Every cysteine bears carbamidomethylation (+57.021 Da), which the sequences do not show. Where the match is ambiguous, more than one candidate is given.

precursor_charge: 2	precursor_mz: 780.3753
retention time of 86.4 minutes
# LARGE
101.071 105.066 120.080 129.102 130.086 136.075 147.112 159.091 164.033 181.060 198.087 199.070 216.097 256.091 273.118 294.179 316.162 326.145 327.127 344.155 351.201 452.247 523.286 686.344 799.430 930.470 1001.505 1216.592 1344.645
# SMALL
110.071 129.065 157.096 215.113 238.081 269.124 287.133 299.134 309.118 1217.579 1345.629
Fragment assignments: y1 +K (147.11); y2 +F (294.18); y3 +G (351.20); y4 +T (452.25); y5 +A (523.29); y6 +Y (686.34); y7 +L (799.43); y8 +M (930.47); y9 +A (1001.51); y11 +SQ (1216.59); y13 +GA (1344.65); b2 +SQ (216.10); b3 +G (273.12); b4 +A (344.16); y1-H2O (129.10); y1-NH3 (130.09); b2-H2O (198.09); b2-NH3 (199.07); b3-NH3 (256.09); b4-H2O (326.15); b4-NH3 (327.13); a4 (316.16); internal GA (129.07); internal ASQ-H2O (269.12); internal ASQ (287.13); imm(Q) (101.07); imm(F) (120.08); imm(Y) (136.08)
Top candidate: SQGASQAMLYATGFK
Match probability: 0.99
Elemental formula: C68H106N18O22S; Calculated mass: 1558.7450 Da; Mass error: -5.7 ppm; From protein: dihydroxy-acid dehydratase (DASC09_048120, A0AAV5QSD2); Position in protein: 37-51; Order taken from the database: S1-Q2, S5-Q6

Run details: Enzyme: trypsin. Acquisition: HCD on Q Exactive.